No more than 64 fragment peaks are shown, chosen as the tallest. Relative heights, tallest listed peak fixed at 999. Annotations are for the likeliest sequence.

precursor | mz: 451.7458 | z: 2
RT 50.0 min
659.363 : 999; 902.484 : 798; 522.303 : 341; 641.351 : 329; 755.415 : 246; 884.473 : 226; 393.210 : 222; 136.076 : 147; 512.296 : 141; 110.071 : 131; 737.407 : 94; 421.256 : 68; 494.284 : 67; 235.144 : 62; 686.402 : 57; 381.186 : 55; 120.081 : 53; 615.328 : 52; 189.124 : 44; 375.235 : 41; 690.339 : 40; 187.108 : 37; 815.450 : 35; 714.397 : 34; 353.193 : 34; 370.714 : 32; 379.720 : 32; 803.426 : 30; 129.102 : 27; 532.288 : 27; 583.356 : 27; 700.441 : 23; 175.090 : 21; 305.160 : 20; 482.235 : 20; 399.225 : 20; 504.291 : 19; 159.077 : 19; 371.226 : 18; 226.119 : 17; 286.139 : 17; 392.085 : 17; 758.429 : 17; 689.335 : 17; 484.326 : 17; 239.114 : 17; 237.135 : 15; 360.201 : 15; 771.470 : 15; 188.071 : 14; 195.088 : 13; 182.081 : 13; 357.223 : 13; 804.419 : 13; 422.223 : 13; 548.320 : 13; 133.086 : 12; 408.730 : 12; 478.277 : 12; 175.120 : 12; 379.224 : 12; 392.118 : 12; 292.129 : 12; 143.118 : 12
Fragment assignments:
  421.256 y(3)
  522.303 y(4)
  659.363 y(5)
  758.429 y(6)
  379.720 y(6)++
  815.450 y(7)
  381.186 b(4)
  482.235 b(5)
  737.407 b(7)
  305.160 y(2)-NH3
  504.291 y(4)-H2O
  641.351 y(5)-H2O
  370.714 y(6)-H2O++
  399.225 y(7)-H2O++
  226.119 b(3)-H2O
  360.201 b(7)-H2O++
  353.193 a(4)
  902.484 p
  237.135 internal-VH
  239.114 internal-HT
  357.223 internal-TVR
  494.284 internal-HTVR
  110.071 H immonium
  120.081 F immonium
Potential peptides:
#1 SGVHTVRF, probability 0.99
Calculated mass: 901.4770 Da; Explained intensity: 64%; Bonds covered: 6 of 7; Measured neutral mass: 901.477 Da; Residues the ladder does not order: V6-R7

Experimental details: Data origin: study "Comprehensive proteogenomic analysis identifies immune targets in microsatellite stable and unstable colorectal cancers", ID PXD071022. Taxonomy: Homo sapiens. Frozen tumour tissue was homogenised and lysed in CHAPS. MHC I complexes were immunoprecipitated with W6/32, eluted with acid and peptides desalted on C18 stage tips. Runs used a nanoLC Aurora 25 cm C18 column with a 106 min gradient on an Orbitrap Ascend in DDA mode. The sample: material: primary tumor tissue (colon); clinical group: colorectal adenocarcinoma; extract: HLA class I peptides (W6/32 immunoprecipitation). No digest: the peptides were measured without adding a protease. What were the spectra measured on? Orbitrap Ascend.